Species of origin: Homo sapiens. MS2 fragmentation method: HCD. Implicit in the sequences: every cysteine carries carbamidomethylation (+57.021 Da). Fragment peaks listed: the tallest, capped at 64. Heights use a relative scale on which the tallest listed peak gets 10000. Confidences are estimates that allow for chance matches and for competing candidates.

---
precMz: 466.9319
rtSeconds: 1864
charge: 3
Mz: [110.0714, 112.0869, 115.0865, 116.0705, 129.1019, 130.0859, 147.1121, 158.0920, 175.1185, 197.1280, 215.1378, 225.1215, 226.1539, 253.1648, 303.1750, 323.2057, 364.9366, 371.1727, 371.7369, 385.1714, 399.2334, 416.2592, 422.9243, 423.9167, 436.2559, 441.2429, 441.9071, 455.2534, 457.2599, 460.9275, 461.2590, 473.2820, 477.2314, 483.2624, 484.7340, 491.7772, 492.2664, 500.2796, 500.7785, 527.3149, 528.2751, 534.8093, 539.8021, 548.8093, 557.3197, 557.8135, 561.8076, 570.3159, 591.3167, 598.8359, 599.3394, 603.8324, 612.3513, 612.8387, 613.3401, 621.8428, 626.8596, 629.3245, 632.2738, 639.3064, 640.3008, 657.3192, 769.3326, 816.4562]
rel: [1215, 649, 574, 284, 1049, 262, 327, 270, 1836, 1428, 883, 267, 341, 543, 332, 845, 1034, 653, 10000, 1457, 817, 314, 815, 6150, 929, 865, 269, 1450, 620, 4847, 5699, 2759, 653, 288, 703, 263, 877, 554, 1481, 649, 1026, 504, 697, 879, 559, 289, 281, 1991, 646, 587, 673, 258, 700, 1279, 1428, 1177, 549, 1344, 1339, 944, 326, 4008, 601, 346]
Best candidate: ELREELRGLQR (confidence 99%)
Modifications: none
Formula: C58H103N21O19
Precursor error: -0.0 ppm
Explained intensity: 70%
Cleavages seen: 8 of 10
Measured neutral mass: 1397.774 Da
Annotated peaks: y6 2+ at 371.74 | y10 3+ at 423.92 | p-NH3 3+ at 461.26 | p-H2O 3+ at 460.93 | b5 at 657.32 | y4 at 473.28 | y9-NH3 2+ at 570.32 | y1 at 175.12 | y8 2+ at 500.78 | b10 2+ isotope at 613.34 | a5 at 629.32 | b10 2+ at 612.84 | b4 at 528.28 | b5-H2O at 639.31 | y7 2+ at 436.26 | a2 at 215.14 | b9 2+ at 548.81 | b8 2+ at 492.27 | b3 at 399.23 | y5-NH3 at 612.35 | b9-H2O 2+ at 539.80 | imm. R-NH3 at 112.09 | a4 at 500.28 | y10-NH3 2+ at 626.86 | y2 at 303.18 | y3 at 416.26 | b8-H2O 2+ at 483.26 | y1-NH3 at 158.09 | b2-H2O at 225.12 | y8-H2O 2+ at 491.78 | b10-H2O 2+ at 603.83